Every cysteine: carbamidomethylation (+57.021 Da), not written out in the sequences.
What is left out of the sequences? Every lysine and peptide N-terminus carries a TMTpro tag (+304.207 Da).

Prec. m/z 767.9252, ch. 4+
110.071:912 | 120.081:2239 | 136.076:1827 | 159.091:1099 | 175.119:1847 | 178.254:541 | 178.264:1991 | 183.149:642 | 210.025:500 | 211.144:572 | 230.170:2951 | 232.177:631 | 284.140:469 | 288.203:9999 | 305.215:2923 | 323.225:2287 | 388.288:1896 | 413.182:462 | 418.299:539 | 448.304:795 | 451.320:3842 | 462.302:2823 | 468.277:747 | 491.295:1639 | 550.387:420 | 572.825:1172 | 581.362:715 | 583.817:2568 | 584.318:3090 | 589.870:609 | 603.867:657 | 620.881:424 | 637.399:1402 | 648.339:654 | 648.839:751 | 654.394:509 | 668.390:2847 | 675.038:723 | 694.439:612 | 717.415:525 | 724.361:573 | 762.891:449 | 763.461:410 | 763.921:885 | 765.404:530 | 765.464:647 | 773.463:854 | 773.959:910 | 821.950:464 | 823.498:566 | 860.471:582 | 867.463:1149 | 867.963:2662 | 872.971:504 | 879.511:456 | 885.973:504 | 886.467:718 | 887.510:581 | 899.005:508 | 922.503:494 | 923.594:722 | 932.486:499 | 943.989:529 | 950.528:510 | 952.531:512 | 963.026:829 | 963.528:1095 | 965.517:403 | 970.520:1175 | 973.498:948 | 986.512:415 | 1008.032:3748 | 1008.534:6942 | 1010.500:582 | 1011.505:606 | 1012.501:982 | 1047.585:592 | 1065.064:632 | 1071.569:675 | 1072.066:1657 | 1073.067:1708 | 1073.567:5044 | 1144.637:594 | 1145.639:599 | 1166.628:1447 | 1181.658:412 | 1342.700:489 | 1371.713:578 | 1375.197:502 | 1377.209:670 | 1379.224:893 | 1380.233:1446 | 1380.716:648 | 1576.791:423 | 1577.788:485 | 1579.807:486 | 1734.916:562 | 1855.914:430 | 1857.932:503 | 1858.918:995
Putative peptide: WKPWEPLVEEPPANQWK, carrying a sodium ion in place of a proton (+21.982 Da) at an undetermined site, 90%
Protein: NADH dehydrogenase [ubiquinone] 1 alpha subcomplex subunit 5 (Ndufa5, Q9CPP6); Residues: 97-113; Species: Mus musculus; Measured neutral mass: 3067.672 Da
Assignments: 451.32 y1; 637.40 y2; 765.46 y3; 879.51 y4; 950.53 y5; 1047.59 y6; 1144.64 y7; 572.83 y7^2+; 648.34 y8^2+; 867.46 y12^2+; 491.30 b1; 923.59 b2; 462.30 b2^2+; 603.87 b4^2+; 668.39 b5^2+; 773.46 b7^2+; 887.51 b9^2+; 963.03 b10^2+; 413.18 internal PWE; 159.09 immonium W; 305.22 tag ion; 648.84 y8^2+ iso1; 773.96 b7^2+ iso1; 963.53 b10^2+ iso1; 1145.64 y7 iso1

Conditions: Origin (species): Mus musculus. Sample conditions: material: heart. The protease here was trypsin. Instrument: Orbitrap Fusion Lumos (fragmentation by HCD).